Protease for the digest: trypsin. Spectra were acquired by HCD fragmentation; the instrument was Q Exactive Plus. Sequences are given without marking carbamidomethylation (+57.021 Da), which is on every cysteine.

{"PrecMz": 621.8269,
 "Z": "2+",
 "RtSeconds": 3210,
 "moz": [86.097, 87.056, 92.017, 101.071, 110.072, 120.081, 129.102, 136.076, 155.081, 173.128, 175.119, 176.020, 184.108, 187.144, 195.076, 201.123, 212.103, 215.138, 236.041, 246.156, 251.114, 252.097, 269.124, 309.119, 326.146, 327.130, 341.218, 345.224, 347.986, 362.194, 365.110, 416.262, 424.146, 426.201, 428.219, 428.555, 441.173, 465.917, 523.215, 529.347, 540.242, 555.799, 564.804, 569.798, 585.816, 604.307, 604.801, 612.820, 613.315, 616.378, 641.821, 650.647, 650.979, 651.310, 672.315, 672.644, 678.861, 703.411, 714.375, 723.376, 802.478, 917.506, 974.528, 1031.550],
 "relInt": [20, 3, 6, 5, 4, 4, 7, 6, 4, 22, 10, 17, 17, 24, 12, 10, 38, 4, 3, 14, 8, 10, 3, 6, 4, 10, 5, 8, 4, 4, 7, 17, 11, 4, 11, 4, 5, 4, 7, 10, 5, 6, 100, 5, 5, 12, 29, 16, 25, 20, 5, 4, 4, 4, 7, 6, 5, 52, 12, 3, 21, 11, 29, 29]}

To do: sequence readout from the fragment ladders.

For precursor m/z 621.8269 and charge 2+: neutral mass 1241.639 Da.

y ions: C-terminus first, starting mass water plus a proton (19.018):
y1 175.119: +156.101 = R
y2 246.156: +71.037 = A
y3 345.224: +99.068 = V
y4 416.262: +71.038 = A
y5 529.347: +113.085 = L/I
y6 616.378: +87.031 = S
y7 703.411: +87.033 = S
y8 802.478: +99.067 = V
y9 917.506: +115.028 = D
y10 974.528: +57.022 = G
y11 1031.550: +57.022 = G
Subtract the last y ion from the whole peptide (MH+): 211.10 = a gap that could be N + P

Start at 1.007 (a proton) and follow the b series from the N-terminus:
b2 212.103: +211.096 = a gap that could be N + P
b3 269.124: +57.021 = G
b4 326.146: +57.022 = G
b5 441.173: +115.027 = D
b6 540.242: +99.069 = V

Reading, N- to C-terminus: (211.096 Da)GGDVSSLAVAR (unresolved stretches are given as masses). L is written for L/I.

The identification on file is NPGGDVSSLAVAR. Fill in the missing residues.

211.096 Da is NP, whose residues add up to 211.096.
Whole peptide: calculated 1241.636 Da, measured 1241.639.

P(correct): 0.99
Peak annotations: 86.097 L/I immonium | 87.056 a1 | 155.081 internal-PG | 173.128 internal-SL-CO | 175.119 y1 | 184.108 a2 | 195.076 b2-NH3 | 201.123 internal-SL | 212.103 b2 | 246.156 y2 | 251.114 b3-H2O | 252.097 b3-NH3 | 269.124 b3 | 309.119 b4-NH3 | 326.146 b4 | 327.130 internal-PGGD | 345.224 y3 | 416.262 y4 | 424.146 b5-NH3 | 426.201 internal-PGGDV | 441.173 b5 | 523.215 b6-NH3 | 529.347 y5 | 540.242 b6 | 555.799 y12-H2O++ | 564.804 y12++ | 612.820 prec-H2O++ | 613.315 prec-NH3++ | 616.378 y6 | 703.411 y7 | 802.478 y8 | 917.506 y9 | 974.528 y10 | 1031.550 y11